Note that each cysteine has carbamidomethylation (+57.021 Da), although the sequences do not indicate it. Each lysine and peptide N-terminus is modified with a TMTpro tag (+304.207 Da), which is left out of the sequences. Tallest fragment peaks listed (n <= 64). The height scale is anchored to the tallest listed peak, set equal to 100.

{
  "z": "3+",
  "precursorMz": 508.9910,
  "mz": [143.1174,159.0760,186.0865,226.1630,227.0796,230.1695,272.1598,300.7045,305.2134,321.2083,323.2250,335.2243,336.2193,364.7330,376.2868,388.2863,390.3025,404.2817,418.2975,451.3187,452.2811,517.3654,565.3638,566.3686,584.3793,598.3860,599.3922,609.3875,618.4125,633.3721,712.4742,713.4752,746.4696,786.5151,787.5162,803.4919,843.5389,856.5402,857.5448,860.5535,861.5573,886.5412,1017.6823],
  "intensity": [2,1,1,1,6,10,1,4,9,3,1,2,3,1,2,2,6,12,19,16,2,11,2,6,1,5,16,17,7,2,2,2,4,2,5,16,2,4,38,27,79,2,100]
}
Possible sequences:
1. VITQGITGK - 0.98
Molecular formula: C56[13C]14H123N13[15N]4O19; Share of listed intensity explained: 21%; Backbone bonds with an ion: 7 of 8; Measured neutral mass: 1523.951 Da
Identified fragments: y3 609.3875 | b5 803.4919 | y1 451.3187 | b1 404.2817 | b2 517.3654 | tag ion 305.2134 | b3 618.4125 | b4 746.4696 | a1 376.2868 | y1 2+ 226.1630

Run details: Protein cleavage by trypsin. The instrument in this experiment was Orbitrap Exploris 480. Processing: isotope clusters collapsed and converted to charge 1; other peaks left as measured.